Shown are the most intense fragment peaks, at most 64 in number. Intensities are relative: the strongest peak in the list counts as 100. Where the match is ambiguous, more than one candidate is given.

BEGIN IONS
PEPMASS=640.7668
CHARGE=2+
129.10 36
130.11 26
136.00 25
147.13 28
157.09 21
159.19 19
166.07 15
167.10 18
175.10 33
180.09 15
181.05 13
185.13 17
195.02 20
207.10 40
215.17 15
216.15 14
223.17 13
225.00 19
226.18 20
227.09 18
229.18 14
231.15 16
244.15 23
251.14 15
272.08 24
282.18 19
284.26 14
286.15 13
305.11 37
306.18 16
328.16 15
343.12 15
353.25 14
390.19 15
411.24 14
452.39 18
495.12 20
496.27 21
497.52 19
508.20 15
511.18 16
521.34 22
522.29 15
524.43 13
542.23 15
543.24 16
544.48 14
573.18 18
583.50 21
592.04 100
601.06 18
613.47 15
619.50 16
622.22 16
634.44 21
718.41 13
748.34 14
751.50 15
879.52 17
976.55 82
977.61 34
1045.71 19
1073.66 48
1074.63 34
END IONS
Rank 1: HS(ph)PMNLMGTGR - 99%
PTMs: phosphorylation on S2
Elemental formula: C48H82N17O18PS2
Error: -1.0 ppm
Intensity explained: 32%
Protein: Dedicator of cytokinesis protein 3 (Dock3, Q8CIQ7)
Taxon: Mus musculus
Residues the ladder does not order: H1-S2, G8-G10
Peak annotations: 157.09 (y1-H2O), 175.10 (y1), 207.10 (b2-H3PO4), 215.17 (y2-NH3), 305.11 (b2), 390.19 (y4), 521.34 (y5), 592.04 (precursor-H3PO4++), 634.44 (y6), 748.34 (y7), 879.52 (y8), 976.55 (y9), 977.61 (y9 M+1)

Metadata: The biological source of the sample is Mus musculus. Instrument = Orbitrap Fusion Lumos. Fragment masses are of low resolution, good to about 0.5 m/z.